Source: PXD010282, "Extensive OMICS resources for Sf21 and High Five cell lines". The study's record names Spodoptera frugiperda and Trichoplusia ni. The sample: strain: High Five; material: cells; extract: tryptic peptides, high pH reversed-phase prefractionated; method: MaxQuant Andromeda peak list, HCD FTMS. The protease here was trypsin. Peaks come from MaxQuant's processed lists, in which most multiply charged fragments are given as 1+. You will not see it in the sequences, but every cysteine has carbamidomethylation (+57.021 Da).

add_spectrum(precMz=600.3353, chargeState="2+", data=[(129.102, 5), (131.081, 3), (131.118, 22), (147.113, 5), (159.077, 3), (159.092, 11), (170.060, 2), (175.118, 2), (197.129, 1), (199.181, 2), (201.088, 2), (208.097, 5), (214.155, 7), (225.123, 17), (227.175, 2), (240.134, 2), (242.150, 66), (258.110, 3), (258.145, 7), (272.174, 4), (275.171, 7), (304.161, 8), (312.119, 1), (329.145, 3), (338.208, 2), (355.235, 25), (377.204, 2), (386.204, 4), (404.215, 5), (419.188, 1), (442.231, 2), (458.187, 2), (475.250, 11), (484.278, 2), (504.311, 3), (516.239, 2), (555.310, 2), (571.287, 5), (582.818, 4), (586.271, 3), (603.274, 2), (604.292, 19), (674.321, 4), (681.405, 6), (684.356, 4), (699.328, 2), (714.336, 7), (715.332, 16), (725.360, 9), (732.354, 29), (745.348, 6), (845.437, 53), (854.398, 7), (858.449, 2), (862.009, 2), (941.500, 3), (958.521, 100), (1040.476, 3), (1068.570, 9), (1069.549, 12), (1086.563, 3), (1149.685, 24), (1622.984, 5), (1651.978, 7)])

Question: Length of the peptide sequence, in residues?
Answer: It contains 10 residues.

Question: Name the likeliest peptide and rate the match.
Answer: LQLLQEAEQK (prob. 0.99)

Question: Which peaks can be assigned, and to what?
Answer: 958.521 [y(8)] | 242.150 [b(2)] | 845.437 [y(7)] | 732.354 [y(6)] | 355.235 [b(3)] | 604.292 [y(5)] | 225.123 [b(2)-NH3] | 715.332 [y(6)-NH3] | 1069.549 [y(9)-NH3] | 475.250 [y(4)] | 1068.570 [y(9)-H2O] | 258.145 [y(2)-NH3] | 275.171 [y(2)] | 214.155 [a(2)] | 714.336 [y(6)-H2O] | 147.113 [y(1)] | 129.102 [y(1)-H2O] | 404.215 [y(3)] | 386.204 [y(3)-H2O] | 258.110 [int(QE)] | 941.500 [y(8)-NH3] | 329.145 [int(QEA)] | 338.208 [b(3)-NH3] | 442.231 [int(LQEA)] | 199.181 [int(LL-CO)] | 484.278 [int(LLQE)] | 227.175 [int(LL)] | 201.088 [int(EA)] | 458.187 [int(QEAE)]

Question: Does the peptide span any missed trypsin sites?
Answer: Missed cleavages: none.